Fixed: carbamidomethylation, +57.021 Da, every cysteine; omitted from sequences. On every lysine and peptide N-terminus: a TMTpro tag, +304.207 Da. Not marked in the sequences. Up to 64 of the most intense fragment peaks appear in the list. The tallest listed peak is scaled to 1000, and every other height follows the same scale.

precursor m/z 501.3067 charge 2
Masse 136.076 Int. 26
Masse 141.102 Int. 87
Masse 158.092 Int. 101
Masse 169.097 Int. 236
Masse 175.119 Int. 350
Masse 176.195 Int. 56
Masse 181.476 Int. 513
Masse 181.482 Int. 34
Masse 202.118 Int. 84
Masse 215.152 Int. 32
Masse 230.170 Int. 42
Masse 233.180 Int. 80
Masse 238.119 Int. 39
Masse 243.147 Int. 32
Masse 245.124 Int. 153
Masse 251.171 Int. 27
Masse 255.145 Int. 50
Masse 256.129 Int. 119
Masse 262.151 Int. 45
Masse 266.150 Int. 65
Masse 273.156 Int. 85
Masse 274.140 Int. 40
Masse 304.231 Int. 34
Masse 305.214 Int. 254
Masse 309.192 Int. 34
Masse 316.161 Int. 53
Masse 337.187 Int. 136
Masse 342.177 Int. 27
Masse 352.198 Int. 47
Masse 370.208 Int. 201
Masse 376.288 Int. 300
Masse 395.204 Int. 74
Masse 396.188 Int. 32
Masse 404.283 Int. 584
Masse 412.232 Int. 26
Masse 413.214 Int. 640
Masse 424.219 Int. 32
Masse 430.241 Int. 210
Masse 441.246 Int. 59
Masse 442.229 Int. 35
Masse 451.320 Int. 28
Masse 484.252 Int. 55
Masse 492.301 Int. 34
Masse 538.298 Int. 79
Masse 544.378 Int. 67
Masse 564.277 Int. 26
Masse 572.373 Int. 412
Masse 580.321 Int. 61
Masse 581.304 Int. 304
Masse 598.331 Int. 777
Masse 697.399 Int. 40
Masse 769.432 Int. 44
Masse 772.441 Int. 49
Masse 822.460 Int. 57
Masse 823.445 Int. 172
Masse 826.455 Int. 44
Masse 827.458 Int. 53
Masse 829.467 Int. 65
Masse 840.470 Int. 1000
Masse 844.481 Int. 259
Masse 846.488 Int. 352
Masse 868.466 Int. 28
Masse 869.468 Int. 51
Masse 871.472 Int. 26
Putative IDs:
- VPAPASR (prob. 80%)
Fragment matches: internal-PA-CO (141.102); y1-NH3 (158.092); internal-PA (169.097); y1 (175.119); internal-PAS-H2O (238.119); y2-NH3 (245.124); internal-PAS (256.129); y2 (262.151); internal-PAP (266.150); whole tag (305.214); y3-NH3 (316.161); internal-PAPA (337.187); a1 (376.288); b1 (404.283); y4-H2O (412.232); y4-NH3 (413.214); internal-PAPAS (424.219); y4 (430.241); y5-NH3 (484.252); prec-H2O^2 (492.301); a3 (544.378); b3 (572.373); y6-H2O (580.321); y6-NH3 (581.304); y6 (598.331)

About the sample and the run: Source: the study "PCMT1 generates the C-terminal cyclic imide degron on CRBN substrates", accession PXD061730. Species listed for the study: Homo sapiens and Mus musculus. Conditions of this sample: run type: fraction series; material: hippocampus; tmt channels: wild type and Crbn knockout mice (4 each); fraction: 7. enzyme=trypsin. The mass spectrometer used was Orbitrap Eclipse, with HCD as the fragmentation method.